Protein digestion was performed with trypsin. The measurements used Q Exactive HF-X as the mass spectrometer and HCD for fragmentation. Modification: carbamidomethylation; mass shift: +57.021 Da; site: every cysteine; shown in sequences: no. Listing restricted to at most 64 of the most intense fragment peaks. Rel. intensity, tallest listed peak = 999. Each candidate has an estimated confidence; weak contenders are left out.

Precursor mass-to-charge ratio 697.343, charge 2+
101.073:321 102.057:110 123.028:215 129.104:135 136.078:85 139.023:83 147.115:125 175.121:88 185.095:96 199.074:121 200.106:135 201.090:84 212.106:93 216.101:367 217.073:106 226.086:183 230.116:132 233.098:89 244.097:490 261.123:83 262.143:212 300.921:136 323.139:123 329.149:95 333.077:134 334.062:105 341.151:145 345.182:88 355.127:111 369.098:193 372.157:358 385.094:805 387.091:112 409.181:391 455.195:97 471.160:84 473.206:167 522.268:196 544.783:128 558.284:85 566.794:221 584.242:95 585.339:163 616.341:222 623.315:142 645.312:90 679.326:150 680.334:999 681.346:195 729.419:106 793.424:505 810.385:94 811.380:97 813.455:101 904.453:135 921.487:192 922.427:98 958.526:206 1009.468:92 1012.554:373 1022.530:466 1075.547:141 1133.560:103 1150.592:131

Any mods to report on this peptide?
Reportable modification: yes; oxidation on M10.

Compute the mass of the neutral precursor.
1392.671 Da = 2 × (m/z − 1.00728).

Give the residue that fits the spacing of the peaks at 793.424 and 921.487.
Subtraction gives 128.063, which matches the residue mass of glutamine (Q) (128.059).

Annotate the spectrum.
y1 at 147.12 | y2 at 262.14 | y3 at 409.18 | y4 at 522.27 | y5 at 623.32 | y6 at 680.33 | y7 at 793.42 | y8 at 921.49 | y9 at 1022.53 | y10 at 1150.59 | b2 at 244.10 | b3 at 372.16 | b4 at 473.21 | y1-H2O at 129.10 | y3-CH4SO at 345.18 | y6-CH4SO at 616.34 | y7-CH4SO at 729.42 | y8-NH3 at 904.45 | y10-NH3 at 1133.56 | y10-H2O 2+ at 566.79 | b2-H2O at 226.09 | b3-NH3 at 355.13 | b4-H2O at 455.20 | b5-NH3 at 584.24 | a2 at 216.10 | internal-QT-H2O at 212.11 | internal-QT at 230.12 | imm(Q) at 101.07 | imm(E) at 102.06

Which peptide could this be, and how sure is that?
NEQTQLGTIM[+15.9949]DK (0.99)